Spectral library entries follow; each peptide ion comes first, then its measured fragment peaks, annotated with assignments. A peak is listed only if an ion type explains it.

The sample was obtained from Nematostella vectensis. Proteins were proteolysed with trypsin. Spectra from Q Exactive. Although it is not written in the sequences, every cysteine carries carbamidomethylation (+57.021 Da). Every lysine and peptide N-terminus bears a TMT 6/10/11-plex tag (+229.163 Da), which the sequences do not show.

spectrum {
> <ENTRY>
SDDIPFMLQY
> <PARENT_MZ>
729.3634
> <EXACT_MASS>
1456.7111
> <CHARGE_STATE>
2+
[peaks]
101.071(114) <imm Q>
104.053(364) <imm M>
120.080(70) <imm F>
136.075(84) <imm Y>
182.080(131) <y1>
217.134(136) <int PF-CO>
230.169(117) <cleaved tag>
242.149(172) <int LQ>
245.127(188) <int PF>
292.128(343) <y2-H2O>
310.138(67) <y2>
317.200(27) <b1>
373.188(21) <int MLQ>
376.167(94) <int PFM>
406.195(17) <y3-NH3>
432.227(82) <b2>
489.251(18) <int IPFM>
519.259(21) <a3>
529.242(22) <b3-H2O>
547.254(999) <b3>
632.345(42) <a4>
642.325(21) <b4-H2O>
660.337(947) <b4>
757.389(133) <b5>
876.462(170) <a6>
886.445(16) <b6-H2O>
904.456(792) <b6>
1007.500(93) <a7>
1035.497(285) <b7>
1148.574(23) <b8>
}
Conf.: secure

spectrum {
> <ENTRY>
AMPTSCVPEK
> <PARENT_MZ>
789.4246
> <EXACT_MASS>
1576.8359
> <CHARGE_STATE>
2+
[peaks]
104.053(34) <imm M>
133.043(67) <imm C(cam)>
230.169(815) <cleaved tag>
273.211(197) <a1>
301.206(703) <b1>
376.275(441) <y1>
404.252(216) <a2>
432.247(586) <b2>
446.169(42) <int PTSC>
505.316(52) <y2>
545.238(46) <int PTSCV>
602.369(999) <y3>
630.346(62) <b4>
701.438(100) <y4>
717.379(70) <b5>
859.400(33) <b6-H2O>
861.469(57) <y5>
877.408(224) <b6>
948.491(140) <y6>
976.476(207) <b7>
1049.547(46) <y7>
1146.599(350) <y8>
1202.571(43) <b9>
1277.641(68) <y9>
}
Conf.: secure

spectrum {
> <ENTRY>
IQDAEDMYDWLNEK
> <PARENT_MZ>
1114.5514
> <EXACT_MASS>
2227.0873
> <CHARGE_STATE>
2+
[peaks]
101.071(21) <imm Q>
136.075(65) <imm Y>
159.091(80) <imm W>
230.169(999) <cleaved tag>
315.258(200) <a1>
343.253(275) <b1>
376.275(317) <y1>
410.137(15) <int DMY>
443.317(24) <a2>
471.312(120) <b2>
487.306(29) <y2-H2O>
505.316(138) <y2>
586.338(420) <b3>
619.359(225) <y3>
657.375(80) <b4>
732.442(108) <y4>
758.424(27) <a5>
786.416(95) <b5>
901.442(269) <b6>
918.522(227) <y5>
1032.483(88) <b7>
1033.552(41) <y6>
1167.552(16) <a8>
1195.547(39) <b8>
1310.572(190) <b9>
1327.651(62) <y8>
1442.674(29) <y9>
1496.653(27) <b10>
1642.751(31) <y11>
}
Conf.: secure